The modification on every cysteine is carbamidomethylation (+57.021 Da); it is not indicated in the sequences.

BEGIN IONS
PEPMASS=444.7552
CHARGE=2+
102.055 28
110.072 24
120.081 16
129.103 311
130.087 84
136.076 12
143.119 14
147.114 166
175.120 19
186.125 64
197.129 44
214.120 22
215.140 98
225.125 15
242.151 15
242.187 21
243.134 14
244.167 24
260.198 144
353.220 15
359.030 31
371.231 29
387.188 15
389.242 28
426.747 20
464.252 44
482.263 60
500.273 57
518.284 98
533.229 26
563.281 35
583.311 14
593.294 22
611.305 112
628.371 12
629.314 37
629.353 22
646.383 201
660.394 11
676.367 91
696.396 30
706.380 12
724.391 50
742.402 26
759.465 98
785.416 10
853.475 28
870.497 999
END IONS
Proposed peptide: ELKEELK 85% / ELKEEIK 10%
The sequence fits with Ile and with Leu.
Modifications: none; Molecular formula: C39H69N9O14; Calculated monoisotopic mass: 887.4964 Da; Share of listed intensity explained: 52%; Backbone bonds with an ion: 6 of 6; Neutral mass: 887.496 Da; Order not fixed by the main ion series: none
Interpreted peaks under the best match:
mz,ion
147.114,y1+
260.198,y2+
389.242,y3+
518.284,y4+
646.383,y5+
759.465,y6+
243.134,b2+
371.231,b3+
500.273,b4+
629.314,b5+
742.402,b6+
129.103,y1-H2O+
130.087,y1-NH3+
242.187,y2-H2O+
628.371,y5-H2O+
629.353,y5-NH3+
225.125,b2-H2O+
353.220,b3-H2O+
482.263,b4-H2O+
611.305,b5-H2O+
724.391,b6-H2O+
102.055,a1+
215.140,a2+
387.188,int KEE

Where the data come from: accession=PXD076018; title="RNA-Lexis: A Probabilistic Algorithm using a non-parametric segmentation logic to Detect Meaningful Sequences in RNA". The biological material was derived from Homo sapiens. Cleaved with trypsin. Spectra from Orbitrap Exploris 480. Note that fragments of known charge are reported as if singly charged.